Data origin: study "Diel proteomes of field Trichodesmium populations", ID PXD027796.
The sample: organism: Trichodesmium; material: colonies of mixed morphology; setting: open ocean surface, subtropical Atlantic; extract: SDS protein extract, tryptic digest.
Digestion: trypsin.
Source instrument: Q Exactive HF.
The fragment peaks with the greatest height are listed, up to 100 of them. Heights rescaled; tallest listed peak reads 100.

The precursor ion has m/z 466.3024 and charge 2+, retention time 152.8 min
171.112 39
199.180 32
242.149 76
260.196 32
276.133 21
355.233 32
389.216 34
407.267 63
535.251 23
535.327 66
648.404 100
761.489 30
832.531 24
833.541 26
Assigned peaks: 260.196 y2, 407.267 y3, 535.327 y4, 648.404 y5, 761.489 y6, 832.531 y7, 171.112 b2, 242.149 int(IQ), 276.133 int(QF), 355.233 int(IIQ), 389.216 int(IQF)
Proposed peptide: VAIIQFIK
Chance of being right: 0.99
Mods: none; Elemental formula: C46H78N10O10; Calculated mass: 930.5902 Da; Precursor mass error: +0.0 ppm; Share of listed intensity explained: 87%; Residues whose order the peaks leave open: I7-K8